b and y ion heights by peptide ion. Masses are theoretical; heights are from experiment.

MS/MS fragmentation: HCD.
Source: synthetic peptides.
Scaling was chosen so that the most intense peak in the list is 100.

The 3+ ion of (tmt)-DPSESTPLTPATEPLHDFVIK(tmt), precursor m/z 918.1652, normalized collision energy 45
	345.197 : 100 b1
	376.276 : 70 y1
	442.250 : 8 b2
	489.360 : 49 y2
	494.295 : 3 y6 2+
	529.282 : 21 b3
	588.428 : 21 y3
	658.325 : 46 b4
	735.497 : 29 y4
	745.357 : 44 b5
	846.404 : 47 b6
	850.524 : 23 y5
	943.457 : 3 b7
	987.582 : 7 y6
	1009.499 : 1 b17 2+
	1056.541 : 12 b8
	1100.667 : 1 y7
	1157.589 : 7 b9
	1197.719 : 3 y8

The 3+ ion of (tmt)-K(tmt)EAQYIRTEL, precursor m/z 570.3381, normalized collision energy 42
	132.102 : 10 y1
	261.145 : 1 y2
	294.218 : 13 b1 2+
	358.739 : 45 b2 2+
	362.192 : 2 y3
	394.258 : 27 b3 2+
	458.287 : 100 b4 2+
	461.753 : 2 y7 2+
	518.293 : 15 y4
	539.818 : 74 b5 2+
	587.428 : 2 b1
	596.361 : 24 b6 2+
	631.377 : 7 y5
	787.508 : 2 b3
	794.441 : 7 y6
	915.566 : 3 b4
	922.499 : 6 y7
	993.536 : 10 y8
	1078.630 : 2 b5
	1122.579 : 7 y9

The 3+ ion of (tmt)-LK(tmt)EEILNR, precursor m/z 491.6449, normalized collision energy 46
	175.119 : 73 y1
	289.162 : 13 y2
	343.254 : 18 b1
	350.760 : 8 b2 2+
	402.246 : 13 y3
	415.281 : 36 b3 2+
	479.802 : 100 b4 2+
	515.330 : 24 y4
	536.344 : 12 b5 2+
	565.840 : 5 y7 2+
	644.373 : 14 y5
	773.415 : 11 y6
	958.597 : 5 b4

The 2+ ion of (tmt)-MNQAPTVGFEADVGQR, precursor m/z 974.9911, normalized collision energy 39
	175.119 : 26 y1
	303.178 : 3 y2
	360.199 : 10 y3
	361.211 : 29 b1
	459.267 : 100 y4
	475.254 : 28 b2
	574.294 : 5 y5
	603.312 : 58 b3
	645.331 : 14 y6
	674.349 : 43 b4
	771.402 : 3 b5
	774.374 : 3 y7
	872.450 : 12 b6
	921.442 : 2 y8
	971.518 : 7 b7
	978.464 : 12 y9
	1028.540 : 6 b8
	1077.532 : 5 y10
	1175.608 : 2 b9
	1178.580 : 3 y11
	1275.633 : 34 y12
	1304.651 : 2 b10
	1346.670 : 11 y13
	1474.729 : 2 y14
	1490.715 : 3 b12
	1588.771 : 6 y15
	1589.783 : 4 b13

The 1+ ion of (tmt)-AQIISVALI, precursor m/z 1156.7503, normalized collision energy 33
	301.207 : 18 b1
	429.266 : 80 b2
	542.350 : 100 b3
	655.434 : 89 b4
	742.466 : 91 b5
	841.534 : 63 b6
	912.572 : 99 b7
	1025.656 : 38 b8

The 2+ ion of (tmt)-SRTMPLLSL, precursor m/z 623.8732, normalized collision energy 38
	132.102 : 19 y1
	219.134 : 55 y2
	332.218 : 4 y3
	353.199 : 14 b4 2+
	401.726 : 35 b5 2+
	458.268 : 100 b6 2+
	473.303 : 4 b2
	514.810 : 81 b7 2+
	542.355 : 9 y5
	558.326 : 56 b8 2+
	574.351 : 5 b3
	705.392 : 12 b4
	802.444 : 4 b5
	915.528 : 43 b6
	1028.612 : 14 b7